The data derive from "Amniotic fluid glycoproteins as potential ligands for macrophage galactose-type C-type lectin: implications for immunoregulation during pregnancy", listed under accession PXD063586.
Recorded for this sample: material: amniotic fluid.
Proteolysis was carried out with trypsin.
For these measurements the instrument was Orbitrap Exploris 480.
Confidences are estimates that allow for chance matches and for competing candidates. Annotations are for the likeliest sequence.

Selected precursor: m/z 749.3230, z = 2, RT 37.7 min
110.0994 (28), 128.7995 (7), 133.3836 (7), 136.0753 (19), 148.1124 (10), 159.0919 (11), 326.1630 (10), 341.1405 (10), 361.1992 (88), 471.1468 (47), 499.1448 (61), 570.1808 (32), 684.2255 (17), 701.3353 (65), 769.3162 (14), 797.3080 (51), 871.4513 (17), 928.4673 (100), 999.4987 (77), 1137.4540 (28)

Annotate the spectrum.
159.0919 Imm-W | 361.1992 y2 | 471.1468 a4 | 499.1448 b4 | 570.1808 b5 | 684.2255 b7 | 701.3353 y5 | 769.3162 a8 | 797.3080 b8 | 871.4513 y7 | 928.4673 y8 | 999.4987 y9 | 1137.4540 b11

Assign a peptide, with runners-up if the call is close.
(pyro)-QC(mmts)THAGGLPQDWR (confidence 99%)

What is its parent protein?
Mucin-5AC (MUC5AC, P98088), residues 317 to 329.

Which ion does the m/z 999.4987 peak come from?
For m/z 999.4987, the assignment is y9: the last 9 residues (AGGLPQDWR), charge 1+.

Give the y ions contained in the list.
y2, y5, y7, y8 and y9.

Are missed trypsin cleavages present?
No.